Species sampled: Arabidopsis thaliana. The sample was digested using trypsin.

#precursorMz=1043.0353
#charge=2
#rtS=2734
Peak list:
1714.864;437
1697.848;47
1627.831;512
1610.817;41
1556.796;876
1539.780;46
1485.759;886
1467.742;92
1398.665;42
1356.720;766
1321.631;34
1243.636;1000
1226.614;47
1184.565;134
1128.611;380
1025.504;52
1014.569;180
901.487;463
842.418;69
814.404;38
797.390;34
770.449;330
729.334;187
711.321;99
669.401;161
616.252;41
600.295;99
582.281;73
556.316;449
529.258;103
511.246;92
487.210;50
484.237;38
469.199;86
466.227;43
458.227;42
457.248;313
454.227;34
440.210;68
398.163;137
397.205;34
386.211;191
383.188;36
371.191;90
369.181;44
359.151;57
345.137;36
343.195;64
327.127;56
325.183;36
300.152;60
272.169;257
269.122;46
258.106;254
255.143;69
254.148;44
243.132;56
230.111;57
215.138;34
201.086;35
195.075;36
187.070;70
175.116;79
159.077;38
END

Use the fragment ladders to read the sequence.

From precursor m/z 1043.0353 and charge 2+, the neutral mass comes to 2084.056 Da.

y ions in order from the C-terminus, measured from water plus a proton (19.018):
y1 175.116: +156.098 = R
y2 272.169: +97.053 = P
y3 386.211: +114.042 = N
y4 457.248: +71.037 = A
y5 556.316: +99.068 = V
y6 669.401: +113.085 = L/I
y7 770.449: +101.048 = T
y8 901.487: +131.038 = M
y9 1014.569: +113.082 = L/I
y10 1128.611: +114.042 = N
y11 1243.636: +115.025 = D
y12 1356.720: +113.084 = L/I
y13 1485.759: +129.039 = E
y14 1556.796: +71.037 = A
y15 1627.831: +71.035 = A
y16 1714.864: +87.033 = S
Spacing between the final y ion and MH+: 370.20 = a gap of unknown composition

The b series goes from the N-terminus, and its starting value is a proton (1.007):
b(n) 258.106: +257.099 = a gap that fits A + W, or E + Q (order open)
b(n) 371.191: +113.085 = L/I
b(n) 529.258: +158.067 = a gap that fits A + S, or G + T (order open)
b(n) 600.295: +71.037 = A
b(n) 729.334: +129.039 = E
b(n) 842.418: +113.084 = L/I
b(n) 1184.565: +342.147 = a gap of unknown composition

These steps get as far as [257.099]LSAAELDNLMTLVANPR, leaving the gaps open. L = Leu or Ile.

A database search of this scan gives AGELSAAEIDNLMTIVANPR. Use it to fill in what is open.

257.099 Da is AGE, whose residues add up to 257.101.
Peptide mass: 2084.057 Da (calculated).

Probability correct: 99%
Explained peaks: int. SA at 159.077, y1 at 175.116, int. GE at 187.070, int. AE at 201.086, int. TI at 215.138, a3 at 230.111, int. EL at 243.132, y2-NH3 at 255.143, b3 at 258.106, y2 at 272.169, int. GEL at 300.152, a4 at 343.195, int. SAAE at 359.151, y3-NH3 at 369.181, b4 at 371.191, y3 at 386.211, b5-H2O at 440.210, y4 at 457.248, b6-H2O at 511.246, b6 at 529.258, y5 at 556.316, b7-H2O at 582.281, b7 at 600.295, y6 at 669.401, b8-H2O at 711.321, b8 at 729.334, y7 at 770.449, b9 at 842.418, y8 at 901.487, y9 at 1014.569, y10 at 1128.611, b12 at 1184.565, y11-NH3 at 1226.614, y11 at 1243.636, y12 at 1356.720, y13-H2O at 1467.742, y13 at 1485.759, y14-NH3 at 1539.780, y14 at 1556.796, y15 at 1627.831, y16-NH3 at 1697.848, y16 at 1714.864